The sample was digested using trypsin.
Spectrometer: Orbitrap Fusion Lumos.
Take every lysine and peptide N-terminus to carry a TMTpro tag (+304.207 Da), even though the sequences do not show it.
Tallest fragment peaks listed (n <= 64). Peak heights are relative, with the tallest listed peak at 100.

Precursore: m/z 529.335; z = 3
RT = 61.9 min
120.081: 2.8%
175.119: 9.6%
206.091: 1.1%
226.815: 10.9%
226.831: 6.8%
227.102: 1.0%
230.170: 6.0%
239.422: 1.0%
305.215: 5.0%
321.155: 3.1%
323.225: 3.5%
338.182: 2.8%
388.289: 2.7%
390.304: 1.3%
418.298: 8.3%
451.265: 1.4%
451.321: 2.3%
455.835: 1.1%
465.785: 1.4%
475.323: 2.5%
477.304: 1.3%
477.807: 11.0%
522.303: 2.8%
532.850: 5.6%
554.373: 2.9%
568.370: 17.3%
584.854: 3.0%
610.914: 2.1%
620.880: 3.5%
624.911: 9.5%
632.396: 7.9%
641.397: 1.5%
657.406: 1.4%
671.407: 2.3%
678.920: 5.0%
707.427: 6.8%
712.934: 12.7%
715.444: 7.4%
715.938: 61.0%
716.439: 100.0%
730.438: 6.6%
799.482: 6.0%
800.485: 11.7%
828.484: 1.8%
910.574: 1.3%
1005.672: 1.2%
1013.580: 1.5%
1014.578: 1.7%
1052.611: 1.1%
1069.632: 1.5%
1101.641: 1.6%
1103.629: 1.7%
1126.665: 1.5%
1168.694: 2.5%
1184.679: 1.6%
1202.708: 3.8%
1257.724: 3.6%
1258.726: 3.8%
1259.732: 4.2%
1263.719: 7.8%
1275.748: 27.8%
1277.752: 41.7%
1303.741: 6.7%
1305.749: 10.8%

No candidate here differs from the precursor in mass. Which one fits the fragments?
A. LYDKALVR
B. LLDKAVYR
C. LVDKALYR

Pick C, LVDKALYR. The matched b and y ions number 4 for A, 6 for B and 13 for C.

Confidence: almost certain
Fragment assignments: 568.370 = b5 2+ | 477.807 = y5 2+ | 175.119 = y1 | 624.911 = b6 2+ | 418.298 = b1 | 632.396 = b3 | 532.850 = b4 2+ | 305.215 = intact tag | 321.155 = y2-NH3 | 584.854 = y7 2+ | 522.303 = y4 | 338.182 = y2 | 1168.694 = y7 | 1069.632 = y6 | 451.265 = y3 | 390.304 = a1 | 1052.611 = y6-NH3